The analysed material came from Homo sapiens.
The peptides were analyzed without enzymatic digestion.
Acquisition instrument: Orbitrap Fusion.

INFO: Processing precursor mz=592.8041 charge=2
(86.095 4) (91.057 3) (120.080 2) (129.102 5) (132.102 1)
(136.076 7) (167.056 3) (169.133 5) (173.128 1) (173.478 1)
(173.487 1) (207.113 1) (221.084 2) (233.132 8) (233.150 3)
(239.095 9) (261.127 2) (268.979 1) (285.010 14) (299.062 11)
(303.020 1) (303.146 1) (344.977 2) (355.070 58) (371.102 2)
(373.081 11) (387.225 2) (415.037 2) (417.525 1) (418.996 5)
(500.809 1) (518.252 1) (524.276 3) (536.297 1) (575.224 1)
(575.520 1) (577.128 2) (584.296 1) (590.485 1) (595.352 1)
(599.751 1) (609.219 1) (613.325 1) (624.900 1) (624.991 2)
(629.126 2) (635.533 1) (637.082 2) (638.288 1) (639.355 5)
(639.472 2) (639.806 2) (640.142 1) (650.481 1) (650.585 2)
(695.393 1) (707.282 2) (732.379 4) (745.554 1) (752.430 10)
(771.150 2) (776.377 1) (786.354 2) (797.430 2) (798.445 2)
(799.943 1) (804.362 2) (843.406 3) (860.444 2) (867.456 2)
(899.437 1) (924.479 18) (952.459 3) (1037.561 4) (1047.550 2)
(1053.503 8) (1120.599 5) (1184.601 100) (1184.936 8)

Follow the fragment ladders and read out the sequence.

The precursor is at m/z 592.8041, its charge is 2+, and its neutral mass is 1183.594 Da.

y series read C-terminus first; origin at water plus a proton (19.018):
y1 132.102: +113.084 = L/I
y2 233.150: +101.048 = T
y? 752.430: +519.280 = a gap, not read here
y? 867.456: +115.026 = D
y? 924.479: +57.023 = G
y? 1037.561: +113.082 = L/I
Taking the last y ion from MH+ leaves 147.04 = M(+15.99)

b ladder as read from the N-terminus, with a proton (1.007) as the base:
b2 261.127: +260.120 = a gap that may be L/I + M(+15.99), or P + Y (this step gives no order)
b? 952.459: +691.332 = a gap, not read here
b? 1053.503: +101.044 = T
The gap from the last b ion to the whole peptide (MH+, less water) is 113.09, which corresponds to L/I

These steps get as far as M(ox)LGD(519.280 Da)TL, leaving the gaps open. L stands for leucine or isoleucine, which have the same mass.

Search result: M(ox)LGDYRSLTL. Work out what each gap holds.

- YRSL: calculated 519.281, observed 519.280
Whole peptide: calculated 1183.591 Da, measured 1183.594.

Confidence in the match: 99%
Ion assignments: 86.095 is Imm-L/I, 132.102 is y(1), 136.076 is Imm-Y, 233.132 is a(2), 233.150 is y(2), 261.127 is b(2), 518.252 is b(9)-H2O(2+), 752.430 is y(6), 867.456 is y(7), 924.479 is y(8), 952.459 is b(8), 1037.561 is y(9), 1053.503 is b(9), 1184.601 is precursor